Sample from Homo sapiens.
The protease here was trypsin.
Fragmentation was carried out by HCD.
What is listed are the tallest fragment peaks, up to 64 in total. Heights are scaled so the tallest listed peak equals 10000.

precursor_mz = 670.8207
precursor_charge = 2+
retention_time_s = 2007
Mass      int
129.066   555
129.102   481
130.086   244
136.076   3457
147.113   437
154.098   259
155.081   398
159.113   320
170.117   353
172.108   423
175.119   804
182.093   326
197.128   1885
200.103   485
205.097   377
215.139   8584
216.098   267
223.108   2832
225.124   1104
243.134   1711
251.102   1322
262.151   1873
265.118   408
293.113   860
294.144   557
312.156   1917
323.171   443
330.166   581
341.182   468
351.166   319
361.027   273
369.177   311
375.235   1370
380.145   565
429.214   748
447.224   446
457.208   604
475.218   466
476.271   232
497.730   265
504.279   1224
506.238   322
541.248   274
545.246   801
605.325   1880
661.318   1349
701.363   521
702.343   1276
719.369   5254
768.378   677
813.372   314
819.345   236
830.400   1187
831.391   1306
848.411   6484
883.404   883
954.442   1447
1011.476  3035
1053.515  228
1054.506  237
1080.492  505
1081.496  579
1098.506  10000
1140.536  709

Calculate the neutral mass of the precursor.
Computed: 1339.627 Da. Method: (m/z − 1.00728) × 2.

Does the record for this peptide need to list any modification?
Yes; deamidation on Q8.

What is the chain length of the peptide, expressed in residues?
Peptide length = 11 residues.

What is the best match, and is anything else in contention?
EISYENTQ(deam)ISR
Conf.: 99%

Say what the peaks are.
y(9) (1098.51) | a(2) (215.14) | y(7) (848.41) | y(6) (719.37) | imm Y (136.08) | y(8) (1011.48) | int SY-CO (223.11) | b(3)-H2O (312.16) | y(5) (605.33) | y(2) (262.15) | b(2) (243.13) | y(3) (375.24) | int SY (251.10) | y(7)-NH3 (831.39) | y(6)-NH3 (702.34) | y(4) (504.28) | y(7)-H2O (830.40) | b(2)-H2O (225.12) | int YE (293.11) | y(1) (175.12) | b(3) (330.17) | y(9)-H2O M+1 (1081.50) | int SYE (380.15) | y(6)-H2O (701.36) | y(9)-H2O (1080.49) | b(4)-H2O (475.22) | int YE-CO (265.12) | y(8)^2 (506.24) | y(9)-NH3^2 (541.25) | int NT (216.10) | y(8)-NH3^2 (497.73) | b(7)-H2O (819.35)